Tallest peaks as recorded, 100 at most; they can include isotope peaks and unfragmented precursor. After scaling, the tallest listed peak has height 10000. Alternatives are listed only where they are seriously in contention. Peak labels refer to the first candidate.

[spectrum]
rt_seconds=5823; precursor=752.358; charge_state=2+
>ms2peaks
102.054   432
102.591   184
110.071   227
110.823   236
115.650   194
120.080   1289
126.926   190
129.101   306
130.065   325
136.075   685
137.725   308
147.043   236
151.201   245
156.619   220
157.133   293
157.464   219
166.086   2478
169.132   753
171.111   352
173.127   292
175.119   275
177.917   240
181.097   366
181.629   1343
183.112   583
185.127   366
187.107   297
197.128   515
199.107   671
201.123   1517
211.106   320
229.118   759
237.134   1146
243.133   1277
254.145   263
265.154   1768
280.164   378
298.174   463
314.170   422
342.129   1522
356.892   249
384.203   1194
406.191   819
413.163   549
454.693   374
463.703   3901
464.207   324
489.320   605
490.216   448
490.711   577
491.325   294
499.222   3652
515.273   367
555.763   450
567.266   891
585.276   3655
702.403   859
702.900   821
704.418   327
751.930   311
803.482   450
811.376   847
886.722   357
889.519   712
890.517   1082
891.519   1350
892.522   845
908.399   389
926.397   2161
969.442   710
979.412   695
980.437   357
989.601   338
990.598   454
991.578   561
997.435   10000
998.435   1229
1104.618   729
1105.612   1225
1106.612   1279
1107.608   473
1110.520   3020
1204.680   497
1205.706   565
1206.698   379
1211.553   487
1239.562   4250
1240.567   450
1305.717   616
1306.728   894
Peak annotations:
ion	m/z
y1 +F	166.09
y2 +V	265.15
b2 +VH	237.13
b3 +F	384.20
b5 +SN	585.28
b7 +PE	811.38
b7^2+	406.19
b8 +D	926.40
b8^2+	463.70
b9 +A	997.44
b9^2+	499.22
b10 +I	1110.52
b10^2+	555.76
b11 +E	1239.56
b5-H2O	567.27
b8-H2O^2+	454.69
b9-H2O^2+	490.22
b9-NH3^2+	490.71
a9	969.44
AI-CO internal	157.13
AI internal	185.13
EV-CO internal	201.12
EV-H2O internal	211.11
EV internal	229.12
IE internal	243.13
AIE internal	314.17
PED internal	342.13
PEDA internal	413.16
immonium E	102.05
immonium H	110.07
immonium F	120.08
b8^2+ 13C	464.21
b9 13C	998.44
b11 13C	1240.57
Putative IDs:
1. VHFSNPEDAIEVF [almost certain, 99%]
Mods: none | Formula: C69H98N16O22 | Matched intensity: 65% | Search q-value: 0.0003 | Precursor neutral mass: 1502.701 Da | Specificity: one end was not made by the enzyme | Residues whose order the peaks leave open: V1-H2, S4-N5, P6-E7

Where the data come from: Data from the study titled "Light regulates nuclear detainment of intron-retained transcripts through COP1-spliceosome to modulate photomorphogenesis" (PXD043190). The sample comes from Arabidopsis thaliana. Sample conditions: genotype: DCS2 overexpression (YFP tag); treatment: immunoprecipitation bait DCS2 (YFP tag). Digestion enzyme: trypsin. Instrument: Orbitrap Fusion, HCD.